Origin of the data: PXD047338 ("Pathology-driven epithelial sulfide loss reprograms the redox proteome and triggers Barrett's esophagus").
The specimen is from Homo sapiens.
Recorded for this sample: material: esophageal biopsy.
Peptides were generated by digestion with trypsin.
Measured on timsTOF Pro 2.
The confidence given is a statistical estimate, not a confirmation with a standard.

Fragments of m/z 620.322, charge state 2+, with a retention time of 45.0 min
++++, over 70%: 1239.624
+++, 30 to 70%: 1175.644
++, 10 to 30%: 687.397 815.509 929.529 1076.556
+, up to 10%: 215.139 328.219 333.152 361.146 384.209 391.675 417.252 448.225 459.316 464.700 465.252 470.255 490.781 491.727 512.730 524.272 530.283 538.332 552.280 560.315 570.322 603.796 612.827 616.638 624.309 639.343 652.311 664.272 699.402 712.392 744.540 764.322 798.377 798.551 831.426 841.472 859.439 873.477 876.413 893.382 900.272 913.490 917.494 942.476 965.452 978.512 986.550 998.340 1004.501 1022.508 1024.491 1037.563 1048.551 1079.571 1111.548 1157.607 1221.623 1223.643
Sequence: YM(ox)NKVELQAK (near certain)
Explained intensity: 25% | Order taken from the database: E6-Q8, A9-K10
Matched peaks: 687.397 = y6; 815.509 = y7; 929.529 = y8; 1076.556 = y9; 652.311 = b5; 1022.508 = b8; 570.322 = y5-H2O; 530.283 = y9-NH3^2; 361.146 = b3-CH4SO; 764.322 = b6-NH3; 876.413 = b7-H2O; 1004.501 = b8-H2O; 624.309 = a5; 470.255 = VELQ internal